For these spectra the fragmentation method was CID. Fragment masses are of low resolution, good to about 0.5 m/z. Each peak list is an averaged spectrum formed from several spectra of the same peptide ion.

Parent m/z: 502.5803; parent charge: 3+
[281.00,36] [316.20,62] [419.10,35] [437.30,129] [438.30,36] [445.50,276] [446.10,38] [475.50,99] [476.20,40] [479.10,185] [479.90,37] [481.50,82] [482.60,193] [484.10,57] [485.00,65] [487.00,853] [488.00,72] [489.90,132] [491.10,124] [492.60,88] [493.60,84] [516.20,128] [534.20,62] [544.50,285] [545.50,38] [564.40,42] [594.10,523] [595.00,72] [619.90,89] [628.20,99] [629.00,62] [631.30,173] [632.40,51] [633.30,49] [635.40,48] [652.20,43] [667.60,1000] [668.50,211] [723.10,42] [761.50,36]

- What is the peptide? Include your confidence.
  {"ATM[Oxidation]VDVGGKPETER": "almost certain"}

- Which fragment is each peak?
  631.30 -> y(5) | 437.30 -> y(8)(2+) | 544.50 -> y(10)(2+) | 594.10 -> y(11)(2+) | 667.60 -> y(12)(2+) | 445.50 -> y(12)(3+) | 479.10 -> y(13)(3+) | 419.10 -> b(4) | 487.00 -> y(9)(2+) or b(10)(2+) | 516.20 -> b(5)-H2O or y(4)-H2O | 632.40 -> y(5) iso1

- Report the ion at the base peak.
  m/z 667.60 is y(12)(2+): the last 12 residues (MVDVGGKPETER), charge 2+.

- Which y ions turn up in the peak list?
  y5, y8, y10, y11, y12 and y13.